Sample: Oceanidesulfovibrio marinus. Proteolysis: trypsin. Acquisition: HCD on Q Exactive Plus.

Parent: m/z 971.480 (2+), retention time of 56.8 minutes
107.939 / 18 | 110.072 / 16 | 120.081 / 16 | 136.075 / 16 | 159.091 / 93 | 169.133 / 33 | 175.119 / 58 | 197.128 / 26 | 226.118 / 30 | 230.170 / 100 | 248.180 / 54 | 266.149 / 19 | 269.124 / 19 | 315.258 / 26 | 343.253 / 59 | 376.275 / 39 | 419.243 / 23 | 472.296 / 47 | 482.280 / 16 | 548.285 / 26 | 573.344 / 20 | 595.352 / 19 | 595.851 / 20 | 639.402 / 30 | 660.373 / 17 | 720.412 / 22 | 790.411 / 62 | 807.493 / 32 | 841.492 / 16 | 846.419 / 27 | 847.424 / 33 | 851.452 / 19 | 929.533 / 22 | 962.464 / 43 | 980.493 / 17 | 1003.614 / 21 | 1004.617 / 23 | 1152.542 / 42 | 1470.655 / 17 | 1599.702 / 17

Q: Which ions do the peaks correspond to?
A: 120.08 = immonium F; 175.12 = y_1; 230.17 = tag ion; 315.26 = a_1; 343.25 = b_1; 419.24 = y_3; 472.30 = b_2; 548.29 = y_4; 573.34 = b_3; 720.41 = b_4; 790.41 = y_6; 851.45 = b_5; 962.46 = y_8; 980.49 = b_6; 1152.54 = b_8; 1470.66 = y_12; 1599.70 = y_13

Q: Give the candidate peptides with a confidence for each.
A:
#1 (tmt)-LETFMEGDLEEMIR (confidence 99%)